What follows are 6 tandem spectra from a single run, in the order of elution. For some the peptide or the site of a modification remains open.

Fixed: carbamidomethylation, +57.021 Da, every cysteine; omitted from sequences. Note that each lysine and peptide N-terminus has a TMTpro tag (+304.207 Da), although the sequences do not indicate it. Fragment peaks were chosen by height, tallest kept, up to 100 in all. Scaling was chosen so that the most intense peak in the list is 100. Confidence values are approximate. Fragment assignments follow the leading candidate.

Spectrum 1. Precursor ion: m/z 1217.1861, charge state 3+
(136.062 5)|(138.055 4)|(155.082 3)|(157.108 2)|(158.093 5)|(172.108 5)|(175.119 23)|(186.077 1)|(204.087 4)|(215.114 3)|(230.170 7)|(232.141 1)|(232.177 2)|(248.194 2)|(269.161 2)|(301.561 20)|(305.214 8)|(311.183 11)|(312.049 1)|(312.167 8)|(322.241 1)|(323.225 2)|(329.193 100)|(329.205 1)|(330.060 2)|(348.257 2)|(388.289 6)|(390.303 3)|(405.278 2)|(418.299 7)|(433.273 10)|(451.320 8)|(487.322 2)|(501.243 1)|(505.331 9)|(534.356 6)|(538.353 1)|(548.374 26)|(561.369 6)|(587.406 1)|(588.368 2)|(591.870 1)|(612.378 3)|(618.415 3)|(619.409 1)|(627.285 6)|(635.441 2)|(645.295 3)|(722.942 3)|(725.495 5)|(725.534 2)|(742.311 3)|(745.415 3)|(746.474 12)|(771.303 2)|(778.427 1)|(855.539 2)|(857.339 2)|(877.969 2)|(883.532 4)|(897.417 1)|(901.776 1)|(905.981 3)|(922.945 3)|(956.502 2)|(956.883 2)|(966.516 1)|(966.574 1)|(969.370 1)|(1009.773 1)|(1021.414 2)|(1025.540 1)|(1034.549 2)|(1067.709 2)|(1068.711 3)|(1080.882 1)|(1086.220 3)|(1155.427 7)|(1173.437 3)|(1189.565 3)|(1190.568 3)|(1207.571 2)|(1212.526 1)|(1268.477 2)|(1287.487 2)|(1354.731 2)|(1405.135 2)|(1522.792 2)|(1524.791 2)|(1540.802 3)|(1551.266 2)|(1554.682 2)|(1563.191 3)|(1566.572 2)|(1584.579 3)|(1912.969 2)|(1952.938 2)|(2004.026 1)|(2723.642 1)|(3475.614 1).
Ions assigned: [(175.119, "y1"), (232.141, "y2"), (329.193, "y3"), (501.243, "y5"), (418.299, "b1"), (505.331, "b2"), (618.415, "b3"), (746.474, "b4"), (883.532, "b5"), (1354.731, "b9"), (1540.802, "b11"), (1405.135, "b22^2"), (157.108, "y1-H2O"), (158.093, "y1-NH3"), (215.114, "y2-NH3"), (311.183, "y3-H2O"), (312.167, "y3-NH3"), (627.285, "y7-H3PO4"), (742.311, "y8-H3PO4"), (487.322, "b2-H2O"), (966.574, "b6-H2O"), (1522.792, "b11-H2O"), (1952.938, "b15-NH3"), (390.303, "a1"), (855.539, "a5"), (155.082, "int PG"), (305.214, "whole tag")]
Assignment: LSLQHTQQNADGQEDGESERNS(+79.97)DGS(+79.97)GDPGR selected as M+1
Est. probability: 40%
Close rivals: LSLQHTQQNADGQEDGES(+79.97)ERNSDGS(+79.97)GDPGR selected as M+1 30%; LSLQHTQQNADGQEDGES(+79.97)ERNS(+79.97)DGSGDPGR selected as M+1 15%
The fragments leave the site open.

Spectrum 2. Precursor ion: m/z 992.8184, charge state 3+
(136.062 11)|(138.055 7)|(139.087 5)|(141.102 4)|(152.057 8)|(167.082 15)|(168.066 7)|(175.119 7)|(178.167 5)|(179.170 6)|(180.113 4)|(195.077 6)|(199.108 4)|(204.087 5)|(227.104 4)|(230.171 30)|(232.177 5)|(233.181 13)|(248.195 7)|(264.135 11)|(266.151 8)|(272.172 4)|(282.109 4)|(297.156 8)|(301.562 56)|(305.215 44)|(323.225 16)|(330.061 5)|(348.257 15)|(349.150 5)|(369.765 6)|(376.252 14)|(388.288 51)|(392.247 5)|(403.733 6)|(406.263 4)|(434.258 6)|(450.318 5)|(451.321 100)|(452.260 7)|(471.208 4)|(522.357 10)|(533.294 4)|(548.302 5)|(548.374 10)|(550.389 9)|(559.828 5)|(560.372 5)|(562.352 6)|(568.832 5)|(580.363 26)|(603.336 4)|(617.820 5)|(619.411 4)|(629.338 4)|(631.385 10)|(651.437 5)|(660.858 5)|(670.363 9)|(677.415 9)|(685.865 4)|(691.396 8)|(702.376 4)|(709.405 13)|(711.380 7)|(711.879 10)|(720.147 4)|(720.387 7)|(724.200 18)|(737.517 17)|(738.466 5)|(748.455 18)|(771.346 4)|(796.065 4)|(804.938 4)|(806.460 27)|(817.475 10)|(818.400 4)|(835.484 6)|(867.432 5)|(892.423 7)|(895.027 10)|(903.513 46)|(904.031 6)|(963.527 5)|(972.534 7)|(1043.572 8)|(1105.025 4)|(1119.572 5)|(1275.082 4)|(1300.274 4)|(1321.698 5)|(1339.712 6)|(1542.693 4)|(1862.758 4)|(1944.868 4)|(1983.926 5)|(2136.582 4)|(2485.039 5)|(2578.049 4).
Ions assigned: [(451.321, "y1"), (580.363, "y2"), (709.405, "y3"), (806.460, "y4"), (403.733, "y4^2"), (903.513, "y5"), (452.260, "y5^2"), (737.517, "b1"), (617.820, "b5^2"), (562.352, "y2-H2O"), (691.396, "y3-H2O"), (972.534, "y6-H3PO4"), (1043.572, "y7-H3PO4"), (1339.712, "y10-H3PO4"), (670.363, "y10-H3PO4^2"), (568.832, "b5-H3PO4^2"), (720.387, "b8-H3PO4^2"), (297.156, "int PAQ"), (305.215, "whole tag")]
Assignment: KSS(+79.97)QDSDTPAQAS(+79.97)PPEEK selected as M+2
Est. probability: 60%
Close rivals: KS(+79.97)SQDSDTPAQAS(+79.97)PPEEK selected as M+2 30%; KSSQDSDT(+79.97)PAQAS(+79.97)PPEEK selected as M+2 5%
The fragments leave the site open.

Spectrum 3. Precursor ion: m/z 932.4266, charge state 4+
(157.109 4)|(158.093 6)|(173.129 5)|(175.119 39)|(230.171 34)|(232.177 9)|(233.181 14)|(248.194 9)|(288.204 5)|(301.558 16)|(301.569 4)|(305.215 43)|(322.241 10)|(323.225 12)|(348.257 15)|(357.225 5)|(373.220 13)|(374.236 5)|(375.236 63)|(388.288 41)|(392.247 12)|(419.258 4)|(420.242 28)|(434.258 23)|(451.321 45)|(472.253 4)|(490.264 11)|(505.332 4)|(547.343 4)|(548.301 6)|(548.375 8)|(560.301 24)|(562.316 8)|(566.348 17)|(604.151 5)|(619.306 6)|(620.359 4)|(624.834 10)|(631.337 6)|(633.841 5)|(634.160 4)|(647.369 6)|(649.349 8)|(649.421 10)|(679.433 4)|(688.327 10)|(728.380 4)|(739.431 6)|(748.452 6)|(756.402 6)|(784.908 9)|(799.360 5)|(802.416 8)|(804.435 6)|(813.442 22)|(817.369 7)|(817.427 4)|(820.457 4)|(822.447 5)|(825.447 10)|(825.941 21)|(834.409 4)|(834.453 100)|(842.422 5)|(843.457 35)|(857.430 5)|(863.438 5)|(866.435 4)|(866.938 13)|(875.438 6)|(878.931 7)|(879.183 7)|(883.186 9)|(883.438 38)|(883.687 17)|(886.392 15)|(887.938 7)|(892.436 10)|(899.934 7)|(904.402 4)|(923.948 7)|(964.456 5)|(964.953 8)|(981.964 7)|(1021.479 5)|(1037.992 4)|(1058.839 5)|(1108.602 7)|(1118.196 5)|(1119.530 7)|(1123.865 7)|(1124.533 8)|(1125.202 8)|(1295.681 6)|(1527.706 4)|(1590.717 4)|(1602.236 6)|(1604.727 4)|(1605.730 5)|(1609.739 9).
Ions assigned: [(175.119, "y1"), (288.204, "y2"), (375.236, "y3"), (490.264, "y4"), (619.306, "y5"), (434.258, "b1"), (562.316, "b2"), (649.349, "b3"), (892.436, "b6"), (1021.479, "b7"), (784.908, "b9^2"), (842.422, "b10^2"), (899.934, "b11^2"), (964.456, "b12^2"), (1037.992, "b13^2"), (157.109, "y1-H2O"), (158.093, "y1-NH3"), (357.225, "y3-H2O"), (472.253, "y4-H2O"), (688.327, "y6-H3PO4"), (817.369, "y7-H3PO4"), (631.337, "b3-H2O"), (305.215, "whole tag"), (964.953, "b12^2 M+1")]
Assignment: EQSGGEEKDDDEFHKS(+79.97)ES(+79.97)EDSIR selected as M+1
Est. probability: 99%

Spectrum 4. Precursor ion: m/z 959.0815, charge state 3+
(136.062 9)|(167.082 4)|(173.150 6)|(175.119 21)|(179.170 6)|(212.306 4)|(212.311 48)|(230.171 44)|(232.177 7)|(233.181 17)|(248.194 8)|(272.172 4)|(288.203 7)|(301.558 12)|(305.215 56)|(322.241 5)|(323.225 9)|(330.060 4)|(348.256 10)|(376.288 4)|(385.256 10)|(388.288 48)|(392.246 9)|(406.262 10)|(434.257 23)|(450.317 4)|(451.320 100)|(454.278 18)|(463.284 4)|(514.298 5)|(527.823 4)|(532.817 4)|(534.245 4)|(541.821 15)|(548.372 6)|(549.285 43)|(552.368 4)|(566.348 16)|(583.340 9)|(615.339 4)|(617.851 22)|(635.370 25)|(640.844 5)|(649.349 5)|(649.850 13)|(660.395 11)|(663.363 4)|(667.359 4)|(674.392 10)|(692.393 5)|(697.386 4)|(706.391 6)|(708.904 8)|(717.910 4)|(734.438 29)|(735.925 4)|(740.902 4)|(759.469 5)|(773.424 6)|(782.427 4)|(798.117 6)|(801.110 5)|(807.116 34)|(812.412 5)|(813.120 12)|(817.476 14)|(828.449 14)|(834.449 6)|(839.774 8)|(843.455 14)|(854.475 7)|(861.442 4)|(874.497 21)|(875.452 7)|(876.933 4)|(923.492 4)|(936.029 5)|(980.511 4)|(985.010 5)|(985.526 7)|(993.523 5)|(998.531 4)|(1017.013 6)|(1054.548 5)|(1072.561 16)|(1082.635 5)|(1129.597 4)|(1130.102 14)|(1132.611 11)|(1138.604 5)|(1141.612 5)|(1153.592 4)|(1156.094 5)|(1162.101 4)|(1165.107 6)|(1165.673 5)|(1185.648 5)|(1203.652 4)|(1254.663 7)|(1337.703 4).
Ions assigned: [(451.320, "y1"), (566.348, "y2"), (434.257, "b1"), (549.285, "b2"), (1082.635, "b4"), (541.821, "b4^2"), (615.339, "b5^2"), (635.370, "y3-H3PO4"), (734.438, "y4-H3PO4"), (532.817, "b4-H2O^2"), (1165.673, "b5-CH4SO"), (649.850, "b6-H3PO4^2"), (706.391, "b7-H3PO4^2"), (406.262, "a1"), (305.215, "whole tag")]
Assignment: EDTKM(+15.99)S(+79.97)IS(+79.97)EGT(+79.97)VS(+79.97)DK
Est. probability: 99%

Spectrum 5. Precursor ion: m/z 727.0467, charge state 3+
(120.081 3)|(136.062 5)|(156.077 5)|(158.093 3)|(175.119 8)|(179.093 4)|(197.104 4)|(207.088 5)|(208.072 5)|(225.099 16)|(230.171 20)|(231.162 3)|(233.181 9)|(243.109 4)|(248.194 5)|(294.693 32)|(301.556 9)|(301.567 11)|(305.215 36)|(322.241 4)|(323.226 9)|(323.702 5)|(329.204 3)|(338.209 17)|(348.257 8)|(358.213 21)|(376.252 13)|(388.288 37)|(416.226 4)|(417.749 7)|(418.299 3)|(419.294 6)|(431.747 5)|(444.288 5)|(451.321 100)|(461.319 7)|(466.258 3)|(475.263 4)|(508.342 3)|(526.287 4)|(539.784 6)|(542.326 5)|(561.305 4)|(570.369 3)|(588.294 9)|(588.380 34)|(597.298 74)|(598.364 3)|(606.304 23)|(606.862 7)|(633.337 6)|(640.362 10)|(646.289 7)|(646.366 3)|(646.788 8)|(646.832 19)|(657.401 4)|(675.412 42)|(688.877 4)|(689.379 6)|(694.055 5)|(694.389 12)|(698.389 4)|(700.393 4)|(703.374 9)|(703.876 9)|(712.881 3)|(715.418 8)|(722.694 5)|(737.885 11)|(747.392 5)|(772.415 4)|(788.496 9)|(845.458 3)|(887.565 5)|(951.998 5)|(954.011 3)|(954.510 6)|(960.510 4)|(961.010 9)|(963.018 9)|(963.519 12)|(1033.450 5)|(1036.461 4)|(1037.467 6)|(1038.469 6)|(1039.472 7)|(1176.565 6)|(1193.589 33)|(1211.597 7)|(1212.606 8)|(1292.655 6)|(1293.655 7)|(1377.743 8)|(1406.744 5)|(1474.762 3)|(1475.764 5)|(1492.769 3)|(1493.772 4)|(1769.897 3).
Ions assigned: [(451.321, "y1"), (588.380, "y2"), (294.693, "y2^2"), (675.412, "y3"), (338.209, "y3^2"), (788.496, "y4"), (887.565, "y5"), (444.288, "y5^2"), (461.319, "b1"), (231.162, "b1^2"), (323.702, "b3^2"), (646.289, "b8^2"), (570.369, "y2-H2O"), (657.401, "y3-H2O"), (329.204, "y3-H2O^2"), (715.418, "b4-H3PO4"), (358.213, "b4-H3PO4^2"), (431.747, "b5-H3PO4^2"), (475.263, "b6-H3PO4^2"), (539.784, "b7-H3PO4^2"), (1193.589, "b8-H3PO4"), (597.298, "b8-H3PO4^2"), (1292.655, "b9-H3PO4"), (646.832, "b9-H3PO4^2"), (703.374, "b10-H3PO4^2"), (1492.769, "b11-H3PO4"), (694.055, "parent-H3PO4^3"), (197.104, "int SH-CO"), (207.088, "int SH-H2O"), (225.099, "int SH"), (120.081, "imm(F)"), (305.215, "whole tag"), (646.788, "b8^2 M+1"), (694.389, "parent-H3PO4^3 M+1"), (703.876, "b10-H3PO4^2 M+1"), (1293.655, "b9-H3PO4 M+1"), (1493.772, "b11-H3PO4 M+1")]
Assignment: RQGS(+79.97)FSEDVISHK selected as M+1
Est. probability: 50%

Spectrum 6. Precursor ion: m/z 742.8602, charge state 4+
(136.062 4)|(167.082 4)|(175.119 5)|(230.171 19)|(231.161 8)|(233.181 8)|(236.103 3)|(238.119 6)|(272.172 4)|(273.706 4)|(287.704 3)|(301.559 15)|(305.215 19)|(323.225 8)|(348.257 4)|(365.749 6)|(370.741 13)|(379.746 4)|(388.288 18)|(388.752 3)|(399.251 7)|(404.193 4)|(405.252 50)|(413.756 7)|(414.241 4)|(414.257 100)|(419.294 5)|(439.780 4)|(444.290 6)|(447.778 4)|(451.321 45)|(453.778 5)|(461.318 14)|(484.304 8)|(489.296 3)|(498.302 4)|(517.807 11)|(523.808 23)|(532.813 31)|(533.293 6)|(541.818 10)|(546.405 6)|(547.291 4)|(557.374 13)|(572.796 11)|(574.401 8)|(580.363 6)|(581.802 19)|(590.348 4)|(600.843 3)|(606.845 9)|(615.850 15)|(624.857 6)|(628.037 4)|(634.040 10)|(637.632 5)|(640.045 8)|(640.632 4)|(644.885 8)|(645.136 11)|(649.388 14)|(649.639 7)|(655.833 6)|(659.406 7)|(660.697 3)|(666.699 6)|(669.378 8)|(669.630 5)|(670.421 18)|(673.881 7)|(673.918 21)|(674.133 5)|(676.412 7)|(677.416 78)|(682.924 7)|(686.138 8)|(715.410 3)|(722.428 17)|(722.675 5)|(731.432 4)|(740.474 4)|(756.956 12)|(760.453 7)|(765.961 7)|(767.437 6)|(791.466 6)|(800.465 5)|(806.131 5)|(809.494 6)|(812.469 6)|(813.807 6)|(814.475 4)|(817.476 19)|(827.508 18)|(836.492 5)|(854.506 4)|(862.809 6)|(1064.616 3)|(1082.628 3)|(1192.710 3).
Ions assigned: [(451.321, "y1"), (580.363, "y2"), (677.416, "y3"), (649.639, "y11^3"), (461.318, "b1"), (231.161, "b1^2"), (574.401, "b2"), (287.704, "b2^2"), (379.746, "b4^2"), (547.291, "b7^2"), (659.406, "y3-H2O"), (760.453, "y4-H3PO4"), (817.476, "y5-H3PO4"), (673.918, "y7-H3PO4^2"), (557.374, "b2-NH3"), (740.474, "b4-H2O"), (370.741, "b4-H2O^2"), (827.508, "b5-H3PO4"), (414.257, "b5-H3PO4^2"), (498.302, "b7-H3PO4^2"), (581.802, "b8-H3PO4^2"), (546.405, "a2"), (305.215, "whole tag")]
Assignment: RLPSS(+79.97)PAS(+79.97)PS(+79.97)PKGT(+79.97)PEK
Est. probability: 65%
Close rivals: RLPS(+79.97)SPAS(+79.97)PS(+79.97)PKGT(+79.97)PEK 35%
The fragments leave the site open.

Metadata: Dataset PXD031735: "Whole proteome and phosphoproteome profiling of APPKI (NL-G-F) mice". Derived from Mus musculus. Conditions of this sample: material: brain. Protease for the digest: trypsin. MS/MS on Q Exactive HF, fragmentation by HCD.